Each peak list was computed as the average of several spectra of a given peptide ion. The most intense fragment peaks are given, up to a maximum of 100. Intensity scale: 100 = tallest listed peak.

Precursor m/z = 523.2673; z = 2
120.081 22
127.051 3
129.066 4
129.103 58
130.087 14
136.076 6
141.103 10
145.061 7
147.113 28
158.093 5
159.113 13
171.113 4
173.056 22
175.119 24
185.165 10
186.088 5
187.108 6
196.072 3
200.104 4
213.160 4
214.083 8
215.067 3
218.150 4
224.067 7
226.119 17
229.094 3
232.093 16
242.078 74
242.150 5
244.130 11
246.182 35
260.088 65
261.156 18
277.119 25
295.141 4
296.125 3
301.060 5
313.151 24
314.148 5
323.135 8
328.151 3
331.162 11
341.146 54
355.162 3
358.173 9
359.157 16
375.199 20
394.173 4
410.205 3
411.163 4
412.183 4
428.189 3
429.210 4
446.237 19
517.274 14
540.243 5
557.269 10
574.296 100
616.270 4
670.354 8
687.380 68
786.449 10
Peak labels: 129.07 int. GA, 129.10 y1-H2O, 130.09 y1-NH3, 145.06 a2, 147.11 y1, 158.09 int. AN-CO, 159.11 int. SV-CO, 171.11 int. IG, 173.06 b2, 185.17 int. VI-CO, 186.09 int. AN, 187.11 int. SV, 200.10 int. GAA, 213.16 int. VI, 229.09 int. NN, 232.09 a3, 242.08 b3-H2O, 242.15 int. IGA, 244.13 y2-NH3, 260.09 b3, 261.16 y2, 314.15 int. GAAN, 331.16 a4, 341.15 b4-H2O, 358.17 y3-NH3, 359.16 b4, 375.20 y3, 429.21 y4-NH3, 446.24 y4, 517.27 y5, 557.27 y6-NH3, 574.30 y6, 670.35 y7-NH3, 687.38 y7, 786.45 y8
Proposed peptide: DGSVIGAANNK (secure)
PTMs: none | Chemical formula: C42H72N14O17 | Backbone bonds with an ion: 9 of 10

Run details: This one is from Escherichia coli. Peptide fragmentation: HCD.